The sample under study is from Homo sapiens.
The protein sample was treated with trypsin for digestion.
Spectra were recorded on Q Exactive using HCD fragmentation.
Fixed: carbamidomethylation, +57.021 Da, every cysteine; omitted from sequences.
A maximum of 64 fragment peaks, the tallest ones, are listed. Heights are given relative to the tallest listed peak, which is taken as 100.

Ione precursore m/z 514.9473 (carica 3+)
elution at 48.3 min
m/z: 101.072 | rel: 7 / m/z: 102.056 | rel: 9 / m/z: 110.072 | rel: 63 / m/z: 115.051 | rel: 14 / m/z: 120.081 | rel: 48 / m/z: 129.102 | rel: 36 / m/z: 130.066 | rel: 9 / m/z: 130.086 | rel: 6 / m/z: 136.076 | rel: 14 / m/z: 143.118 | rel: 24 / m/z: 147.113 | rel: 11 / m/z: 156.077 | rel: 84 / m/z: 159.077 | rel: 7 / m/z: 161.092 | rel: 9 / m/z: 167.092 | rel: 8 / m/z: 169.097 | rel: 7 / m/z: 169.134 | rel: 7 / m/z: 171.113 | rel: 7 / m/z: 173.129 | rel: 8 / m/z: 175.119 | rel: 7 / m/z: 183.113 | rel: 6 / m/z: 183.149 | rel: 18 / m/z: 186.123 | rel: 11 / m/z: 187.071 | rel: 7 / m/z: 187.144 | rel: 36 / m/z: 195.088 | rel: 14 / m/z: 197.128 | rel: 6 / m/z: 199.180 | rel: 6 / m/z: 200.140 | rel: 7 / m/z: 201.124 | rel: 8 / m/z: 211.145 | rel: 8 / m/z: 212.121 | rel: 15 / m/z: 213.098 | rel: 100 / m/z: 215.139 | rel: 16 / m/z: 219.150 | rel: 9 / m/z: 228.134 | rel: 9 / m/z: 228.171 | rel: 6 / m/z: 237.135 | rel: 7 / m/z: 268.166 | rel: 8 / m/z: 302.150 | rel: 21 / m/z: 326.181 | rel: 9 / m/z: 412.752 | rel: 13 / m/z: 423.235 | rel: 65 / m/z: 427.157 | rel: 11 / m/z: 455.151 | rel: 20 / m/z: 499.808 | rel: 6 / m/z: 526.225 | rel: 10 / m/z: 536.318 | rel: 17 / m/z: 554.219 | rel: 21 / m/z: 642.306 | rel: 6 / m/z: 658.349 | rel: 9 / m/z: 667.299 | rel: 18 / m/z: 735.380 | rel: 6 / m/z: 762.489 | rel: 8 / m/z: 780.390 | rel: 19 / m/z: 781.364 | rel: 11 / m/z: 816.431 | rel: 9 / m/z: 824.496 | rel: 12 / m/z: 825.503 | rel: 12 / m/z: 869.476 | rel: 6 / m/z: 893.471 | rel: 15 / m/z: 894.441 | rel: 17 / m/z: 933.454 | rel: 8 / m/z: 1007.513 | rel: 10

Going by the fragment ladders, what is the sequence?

The precursor appears at m/z 514.9473 with charge 3+; its neutral mass is 1541.820 Da.

From the C-terminus, the y series, with water plus one proton (19.018) as its origin:
y1 156.077: +137.059 = H
y2 213.098: +57.021 = G
y3 326.181: +113.083 = L/I
y4 423.235: +97.054 = P
y5 536.318: +113.083 = L/I
y7 762.489: +226.171 = perhaps L/I + L/I
What remains between the final y ion and the whole peptide (MH+)? 780.34 = an unresolved gap

Start at 1.007 (a proton) and follow the b series from the N-terminus:
b(n) 115.051: +114.044 = perhaps N, or G + G
b(n) 228.134: +113.083 = L/I
b(n) 894.441: +666.307 = an unresolved gap
b(n) 1007.513: +113.072 = L/I

Joining the ladders at b 228.134 and y 762.489: 553.21 = an unresolved gap
Joining the ladders at b 894.441 and y 762.489: 113.10 = L/I

From these steps alone: <gap 114.044>L<gap 553.21>LLLPLGH. Mass does not tell L from I, so L stands for either.

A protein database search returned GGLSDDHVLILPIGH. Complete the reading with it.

GG weighs 114.043, for the gap of 114.044.
SDDHV weighs 553.213, for the gap of 553.21.
The whole peptide comes to 1541.820 Da, against 1541.820 measured.

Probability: 0.99
Peak labels: 110.07 is immonium H, 115.05 is b2, 143.12 is internal GL-CO, 156.08 is y1, 171.11 is internal GL, 173.13 is internal LS-CO, 183.11 is internal LS-H2O, 183.15 is internal LP-CO, 195.09 is y2-H2O, 200.14 is a3, 201.12 is internal LS, 211.15 is internal LP, 212.12 is y4++, 213.10 is y2, 228.13 is b3, 237.14 is internal HV, 268.17 is internal PIG, 326.18 is y3, 423.24 is y4, 455.15 is internal SDDH, 499.81 is y9++, 536.32 is y5, 658.35 is y12++, 762.49 is y7, 894.44 is b9, 1007.51 is b10